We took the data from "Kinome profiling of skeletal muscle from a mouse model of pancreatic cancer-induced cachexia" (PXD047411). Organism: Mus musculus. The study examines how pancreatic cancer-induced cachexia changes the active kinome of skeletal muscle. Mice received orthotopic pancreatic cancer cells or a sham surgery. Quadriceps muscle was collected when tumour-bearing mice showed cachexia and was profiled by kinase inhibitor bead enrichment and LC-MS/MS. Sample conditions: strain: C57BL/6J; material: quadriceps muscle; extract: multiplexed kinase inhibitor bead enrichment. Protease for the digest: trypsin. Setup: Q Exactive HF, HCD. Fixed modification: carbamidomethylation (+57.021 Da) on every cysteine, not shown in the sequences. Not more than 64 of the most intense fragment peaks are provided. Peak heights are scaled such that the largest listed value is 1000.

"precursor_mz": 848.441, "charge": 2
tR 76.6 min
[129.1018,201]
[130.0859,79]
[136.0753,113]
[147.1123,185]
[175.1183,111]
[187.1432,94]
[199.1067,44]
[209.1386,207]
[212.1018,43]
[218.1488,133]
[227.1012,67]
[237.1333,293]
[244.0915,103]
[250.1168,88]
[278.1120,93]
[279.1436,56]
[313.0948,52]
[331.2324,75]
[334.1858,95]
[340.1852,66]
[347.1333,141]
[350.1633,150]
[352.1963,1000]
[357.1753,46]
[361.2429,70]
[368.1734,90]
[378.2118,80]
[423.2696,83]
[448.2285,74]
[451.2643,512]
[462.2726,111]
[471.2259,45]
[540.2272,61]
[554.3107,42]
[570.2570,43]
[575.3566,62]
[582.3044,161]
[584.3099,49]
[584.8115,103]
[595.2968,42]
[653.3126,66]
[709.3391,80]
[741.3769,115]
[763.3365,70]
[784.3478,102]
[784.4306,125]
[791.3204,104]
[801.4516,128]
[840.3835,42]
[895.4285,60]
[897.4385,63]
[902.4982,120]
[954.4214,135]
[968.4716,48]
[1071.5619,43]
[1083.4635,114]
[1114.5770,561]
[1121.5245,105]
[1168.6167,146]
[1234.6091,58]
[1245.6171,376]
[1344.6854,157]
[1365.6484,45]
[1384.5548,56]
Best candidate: TIHVMPDTPEIMLAK [0.99]
Formula: C75H126N18O22S2
Bonds covered: 11 of 14
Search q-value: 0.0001
Protein's organism: Mus musculus
Stretches of unproven order: T1-I2, P6-D7, P9-E10
Annotation: y1-H2O = 129.1018, y1-NH3 = 130.0859, y1 = 147.1123, a2 = 187.1432, int(TP) = 199.1067, int(HV-CO) = 209.1386, y2 = 218.1488, int(PE) = 227.1012, int(HV) = 237.1333, y3 = 331.2324, b3-H2O = 334.1858, int(PEI) = 340.1852, b3 = 352.1963, int(HVM) = 368.1734, a4 = 423.2696, b4 = 451.2643, y4 = 462.2726, int(PEIM) = 471.2259, int(PDTPE) = 540.2272, a5 = 554.3107, y5 = 575.3566, b5 = 582.3044, int(PEIML) = 584.3099, int(PDTPEI) = 653.3126, y13++ = 741.3769, y7-NH3 = 784.4306, y7 = 801.4516, b8 = 895.4285, y8 = 902.4982, y10 = 1114.5770, b10 = 1121.5245, b11 = 1234.6091, y11 = 1245.6171, y12 = 1344.6854, b12 = 1365.6484